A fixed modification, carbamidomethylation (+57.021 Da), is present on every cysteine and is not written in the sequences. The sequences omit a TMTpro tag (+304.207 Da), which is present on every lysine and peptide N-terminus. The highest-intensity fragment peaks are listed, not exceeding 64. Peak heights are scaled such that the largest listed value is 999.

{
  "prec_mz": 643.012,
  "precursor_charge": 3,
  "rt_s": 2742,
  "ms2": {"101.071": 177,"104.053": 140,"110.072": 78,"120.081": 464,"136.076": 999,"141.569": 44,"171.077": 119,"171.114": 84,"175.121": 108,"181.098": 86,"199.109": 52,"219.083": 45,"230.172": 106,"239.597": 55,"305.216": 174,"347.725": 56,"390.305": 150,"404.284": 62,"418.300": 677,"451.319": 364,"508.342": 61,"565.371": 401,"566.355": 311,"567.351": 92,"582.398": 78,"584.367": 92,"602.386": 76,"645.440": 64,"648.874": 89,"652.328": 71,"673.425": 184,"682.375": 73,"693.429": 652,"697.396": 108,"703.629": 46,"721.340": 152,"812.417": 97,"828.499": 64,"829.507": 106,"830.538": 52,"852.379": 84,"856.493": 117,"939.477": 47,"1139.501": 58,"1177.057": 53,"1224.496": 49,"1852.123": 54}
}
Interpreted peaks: 101.071 imm(Q), 104.053 imm(M), 120.081 imm(F), 136.076 imm(Y), 305.216 whole tag, 390.305 a1, 418.300 b1, 451.319 y1, 565.371 b2, 566.355 y2, 693.429 b3, 697.396 y3, 812.417 y4, 828.499 a4, 856.493 b4
Interpretation: LFQYASTDMDK
Probability: 0.99
Mods: only the fixed ones; Elemental formula: C74[13C]14H137N15[15N]4O26S; Cleavages seen: 8 of 10; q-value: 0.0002; Order taken from the database: A5-T7

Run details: Organism of origin: Mus musculus. Recorded for this sample: material: medial prefrontal cortex. The enzyme used for digestion was trypsin. Source instrument: Orbitrap Fusion Lumos.